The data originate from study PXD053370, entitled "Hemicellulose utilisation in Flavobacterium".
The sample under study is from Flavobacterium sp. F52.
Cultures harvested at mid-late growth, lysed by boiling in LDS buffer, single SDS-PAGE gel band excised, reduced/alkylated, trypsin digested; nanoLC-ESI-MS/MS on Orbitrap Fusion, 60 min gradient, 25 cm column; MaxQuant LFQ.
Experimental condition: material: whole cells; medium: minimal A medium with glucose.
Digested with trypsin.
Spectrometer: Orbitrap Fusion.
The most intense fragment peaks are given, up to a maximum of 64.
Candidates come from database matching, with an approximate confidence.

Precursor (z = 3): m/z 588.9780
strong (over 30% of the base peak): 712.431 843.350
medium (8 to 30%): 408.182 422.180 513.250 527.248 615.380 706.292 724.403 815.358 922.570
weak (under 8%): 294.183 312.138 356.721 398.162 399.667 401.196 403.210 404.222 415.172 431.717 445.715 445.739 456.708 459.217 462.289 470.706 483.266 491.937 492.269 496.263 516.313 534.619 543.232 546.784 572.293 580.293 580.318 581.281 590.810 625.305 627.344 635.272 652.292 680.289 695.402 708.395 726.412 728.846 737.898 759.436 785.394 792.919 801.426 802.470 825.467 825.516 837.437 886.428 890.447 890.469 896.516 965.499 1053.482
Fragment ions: 516.313 [y4], 615.380 [y5], 712.431 [y6], 356.721 [y6^2], 825.516 [y7], 922.570 [y8], 491.937 [y12^3], 801.426 [y14^2], 534.619 [y14^3], 543.232 [b5], 706.292 [b6], 843.350 [b7], 422.180 [b7^2], 470.706 [b8^2], 1053.482 [b9], 527.248 [b9^2], 625.305 [b11^2], 695.402 [y6-NH3], 792.919 [y14-NH3^2], 815.358 [a7], 415.172 [int. HNY]
Shortlist:
1. YGAHNYHPLPVVLER - 99%
Mods: none; Calculated monoisotopic mass: 1763.9107 Da; Explained intensity: 61%; Bonds covered: 9 of 14; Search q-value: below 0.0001; Precursor neutral mass: 1763.912 Da; Order not shown by the fragments: G2-A3, H4-N5, V12-R15